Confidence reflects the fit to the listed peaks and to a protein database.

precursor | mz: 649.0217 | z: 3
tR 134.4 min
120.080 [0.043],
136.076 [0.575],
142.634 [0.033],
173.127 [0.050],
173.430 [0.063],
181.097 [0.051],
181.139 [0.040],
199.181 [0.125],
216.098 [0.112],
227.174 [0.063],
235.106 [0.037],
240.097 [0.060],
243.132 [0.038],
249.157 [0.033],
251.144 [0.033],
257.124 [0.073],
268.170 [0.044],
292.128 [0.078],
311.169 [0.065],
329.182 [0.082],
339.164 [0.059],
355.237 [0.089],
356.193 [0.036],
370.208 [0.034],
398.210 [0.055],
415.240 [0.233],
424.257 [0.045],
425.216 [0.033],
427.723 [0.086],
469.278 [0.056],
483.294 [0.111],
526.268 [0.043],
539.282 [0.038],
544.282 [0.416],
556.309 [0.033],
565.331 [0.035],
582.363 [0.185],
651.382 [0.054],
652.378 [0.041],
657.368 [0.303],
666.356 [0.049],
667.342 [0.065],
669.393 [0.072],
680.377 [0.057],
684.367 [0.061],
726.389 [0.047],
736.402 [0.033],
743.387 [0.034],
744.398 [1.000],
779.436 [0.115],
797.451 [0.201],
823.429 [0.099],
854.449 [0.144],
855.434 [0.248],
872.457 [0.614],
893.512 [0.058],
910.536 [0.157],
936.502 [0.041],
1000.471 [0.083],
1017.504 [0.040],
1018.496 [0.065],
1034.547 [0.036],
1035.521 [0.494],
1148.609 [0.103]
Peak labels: 181.139 = y1, 268.170 = y2, 415.240 = y3, 544.282 = y4, 657.368 = y5, 744.398 = y6, 872.457 = y7, 1035.521 = y8, 1148.609 = y9, 227.174 = b2, 355.237 = b3, 483.294 = b4, 582.363 = b5, 669.393 = b6, 797.451 = b7, 910.536 = b8, 251.144 = y2-NH3, 398.210 = y3-NH3, 526.268 = y4-H2O, 726.389 = y6-H2O, 854.449 = y7-H2O, 855.434 = y7-NH3, 427.723 = y7-H2O++, 1017.504 = y8-H2O, 1018.496 = y8-NH3, 565.331 = b5-NH3, 651.382 = b6-H2O, 779.436 = b7-H2O, 893.512 = b8-NH3, 199.181 = a2, 216.098 = int(SQ), 235.106 = int(FS), 243.132 = int(IE), 257.124 = int(QQ), 292.128 = int(YQ), 311.169 = int(SQI-H2O), 329.182 = int(SQI), 356.193 = int(QQV), 370.208 = int(LQQ), 469.278 = int(LQQV), 120.080 = immonium F, 136.076 = immonium Y
Interpretation: LLQQVSQIYQSIEFSR[Label:13C(6)] - 0.99
Calculated mass: 1944.0412 Da
Precursor error: +1.1 ppm
Share of listed intensity explained: 86%
Cleavages seen: 14 of 15
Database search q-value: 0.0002
Source protein: Eukaryotic translation initiation factor 3 subunit A (EIF3A, Q14152)
Residues: 439-454
Measured neutral mass: 1944.043 Da

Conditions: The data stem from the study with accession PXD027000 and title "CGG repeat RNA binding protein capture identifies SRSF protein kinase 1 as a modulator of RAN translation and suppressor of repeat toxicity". The sample comes from Homo sapiens. Triplex SILAC HEK293T, PP7-tagged RNA baits captured with PCP-3xFLAG on M2 FLAG beads; on-bead DTT reduction and trypsin digestion; 50 cm PepMap C18 nano-LC, 180 min gradient; Orbitrap Fusion. Experimental condition: strain: HEK293T; material: cells; extract: FLAG pull-down of PP7-tagged RNA. Proteolysis: trypsin. Recorded with HCD fragmentation (instrument: Orbitrap Fusion).